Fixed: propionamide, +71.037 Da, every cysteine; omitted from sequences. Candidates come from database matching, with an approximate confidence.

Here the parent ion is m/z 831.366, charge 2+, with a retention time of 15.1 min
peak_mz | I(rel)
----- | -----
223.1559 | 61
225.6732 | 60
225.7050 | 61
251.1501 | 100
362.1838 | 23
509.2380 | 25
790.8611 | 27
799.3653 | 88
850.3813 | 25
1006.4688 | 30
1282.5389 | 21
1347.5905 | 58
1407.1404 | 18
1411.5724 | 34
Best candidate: HLEEM(+15.99)GVSEEMQAR
Estimated confidence: fairly confident, 85%
Could also be: something unlisted [doubtful, 15%]
Modified residues: oxidation on M5
Calculated monoisotopic mass: 1660.7185 Da
Bond coverage: 5 of 13
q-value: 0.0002
Protein: Prostacyclin synthase (Ptgis, O35074)
Location: 263-276
Annotated peaks: 223.1559 -> a2 | 251.1501 -> b2 | 362.1838 -> b3-H2O | 509.2380 -> b4 | 799.3653 -> precursor-CH4SO++ | 850.3813 -> y7 | 1006.4688 -> y9 | 1282.5389 -> y11 | 1347.5905 -> y12-CH4SO | 1411.5724 -> y12

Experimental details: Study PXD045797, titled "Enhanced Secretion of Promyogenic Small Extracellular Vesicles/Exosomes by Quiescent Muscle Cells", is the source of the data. Source organism: Mus musculus. Recorded for this sample: strain: C2C12A2 myoblast subclone; material: small extracellular vesicles (exosomes) from culture supernatant; extract: ultracentrifugation exosome pellet, SDS-PAGE in-gel trypsin digest. Proteins were subjected to digestion with trypsin. Fragment spectra were generated by HCD and measured on Orbitrap Exploris 240.